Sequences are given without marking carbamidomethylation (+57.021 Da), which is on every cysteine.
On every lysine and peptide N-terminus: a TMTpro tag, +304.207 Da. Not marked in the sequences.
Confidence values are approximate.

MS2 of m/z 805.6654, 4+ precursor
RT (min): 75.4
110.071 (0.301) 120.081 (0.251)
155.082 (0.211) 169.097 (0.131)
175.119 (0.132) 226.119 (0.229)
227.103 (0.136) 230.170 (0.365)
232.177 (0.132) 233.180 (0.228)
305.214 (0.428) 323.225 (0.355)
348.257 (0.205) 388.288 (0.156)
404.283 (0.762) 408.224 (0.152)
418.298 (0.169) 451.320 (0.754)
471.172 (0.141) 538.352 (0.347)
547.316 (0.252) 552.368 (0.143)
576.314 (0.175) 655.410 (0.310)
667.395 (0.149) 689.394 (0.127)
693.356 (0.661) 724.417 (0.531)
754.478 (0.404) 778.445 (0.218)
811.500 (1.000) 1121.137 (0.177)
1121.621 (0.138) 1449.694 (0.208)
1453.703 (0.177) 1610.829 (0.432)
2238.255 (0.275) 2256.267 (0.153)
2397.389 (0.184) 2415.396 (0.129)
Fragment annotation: 451.320 (y1 +K) | 538.352 (y2 +S) | 667.395 (y3 +E) | 724.417 (y4 +G) | 404.283 (b1 +V) | 655.410 (b4 +PPG) | 754.478 (b5 +V) | 811.500 (b6 +G) | 226.119 (internal-GPA) | 408.224 (internal-PPGVG) | 471.172 (internal-PEED) | 305.214 (tag ion)
Best match: VPPGVGPAIPEEDTDTASEESLGESK (highly likely, 90%)
Modified residues: only the fixed ones; Molecular formula: C126[13C]14H225N29[15N]4O52; Theoretical neutral mass: 3218.6327 Da; Error: -0.1 ppm; Intensity explained: 46%; Precursor neutral mass: 3218.632 Da; Residues whose order the peaks leave open: P2-G4, P7-L22

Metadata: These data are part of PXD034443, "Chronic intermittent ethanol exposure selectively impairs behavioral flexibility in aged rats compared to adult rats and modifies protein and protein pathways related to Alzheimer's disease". The analysed material came from Rattus norvegicus. The sample: material: hippocampus; time: aged (70 weeks old at start); tmt mix: ethanol gavage and water gavage rats; fraction: 13. The enzyme used for digestion was trypsin. Run on Q Exactive HF.